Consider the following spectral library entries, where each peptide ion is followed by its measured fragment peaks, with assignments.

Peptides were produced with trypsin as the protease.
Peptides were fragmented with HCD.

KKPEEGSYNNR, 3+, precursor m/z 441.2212
<pre>
> (102.056,34.3) = imm E
> (110.072,11.0)
> (112.088,5.3) = imm R-NH3
> (115.087,5.6)
> (119.050,4.9)
> (129.102,30.9) = b2++
> (136.076,100.0) = imm Y
> (145.061,6.5) = int(GS)
> (158.092,5.1) = y1-NH3+
> (175.119,24.2) = y1+
> (199.108,21.3) = int(PE-CO)
> (210.635,6.0)
> (219.640,5.6)
> (223.108,16.9)
> (227.103,25.3) = int(PE)
> (240.172,8.6) = b2-NH3+
> (272.136,12.3) = y2-NH3+
> (283.638,7.2) = y4++
> (289.162,18.4) = y2+
> (352.126,6.6)
> (356.146,11.8) = int(PEE)
> (368.230,8.3)
> (369.152,5.0)
> (386.179,20.1) = y3-NH3+
> (403.205,91.9) = y3+
> (413.169,6.6) = int(PEEG)
> (414.176,8.2)
> (428.714,8.1)
> (429.544,12.0)
> (437.727,4.9)
> (524.230,5.6) = y9-H2O++
> (549.245,8.3) = y4-NH3+
> (566.269,60.1) = y4+
> (588.780,4.9)
> (653.301,25.9) = y5+
> (710.321,34.7) = y6+
> (756.388,4.8) = b7+
> (821.350,5.9) = y7-H2O+
> (839.370,8.8) = y7+
> (968.409,5.1) = y8+
</pre>
Confidence: confident, 99%

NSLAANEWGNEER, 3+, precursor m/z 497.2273
<pre>
> (110.072,15.2)
> (120.081,100.0)
> (129.102,17.2)
> (130.065,10.7)
> (130.087,12.7)
> (136.076,39.8)
> (143.118,8.1)
> (147.113,21.8)
> (156.077,12.7)
> (159.092,47.2) = imm W
> (173.092,8.0)
> (173.129,13.3)
> (175.119,20.2) = y1+
> (191.118,45.7)
> (199.181,15.7)
> (202.083,9.4) = b2+
> (219.113,7.6)
> (226.083,12.1)
> (235.119,11.7)
> (244.093,16.3)
> (253.130,38.8)
> (255.146,7.1)
> (268.166,14.4)
> (272.172,7.8)
> (280.130,7.1)
> (293.114,7.4)
> (297.156,10.6) = b3-H2O+
> (304.162,12.0) = y2+
> (310.176,17.9)
> (315.167,10.3) = b3+
> (465.160,6.8)
> (486.304,18.6)
> (547.248,11.2) = y4+
> (602.283,8.2)
> (604.269,48.5) = y5+
> (630.834,8.5)
> (649.368,18.6)
> (707.383,8.1)
> (774.331,29.7)
> (790.343,10.4) = y6+
</pre>
Confidence: confident, 99%

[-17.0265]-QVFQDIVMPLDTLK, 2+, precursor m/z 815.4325
<pre>
> (120.081,100.0) = imm F
> (130.086,8.2) = y1-NH3+
> (136.076,17.7)
> (147.113,12.3) = y1+
> (159.093,9.2)
> (165.103,9.9)
> (175.119,10.5)
> (187.145,13.3) = int(TL-CO)
> (197.129,9.5) = int(TL-H2O)
> (201.124,7.9)
> (215.140,8.5) = int(TL)
> (216.099,8.0) = int(QD-CO)
> (228.135,8.4)
> (244.094,24.9) = int(QD)
> (262.119,15.2)
> (276.134,25.0) = int(FQ)
> (326.173,9.9) = int(PLD)
> (358.176,10.9) = b3+
> (374.135,23.0)
> (375.204,7.7) = int(VFQ)
> (391.161,40.7) = int(FQD)
> (409.210,8.1)
> (427.218,13.0) = int(PLDT)
> (476.274,12.3) = y4+
> (502.299,8.0)
> (512.311,8.9)
> (584.238,10.5) = b5-NH3+
> (601.263,44.2) = b5+
> (682.375,10.1)
> (686.413,46.2) = y6+
> (688.382,11.9)
> (753.405,13.0)
> (817.449,23.9) = y7+
> (916.518,41.4) = y8+
> (981.523,8.3)
> (1029.593,16.2) = y9+
> (1144.632,17.5) = y10+
> (1300.644,7.8)
> (1363.955,8.2)
> (1399.938,7.9)
</pre>
Confidence: confident, 99%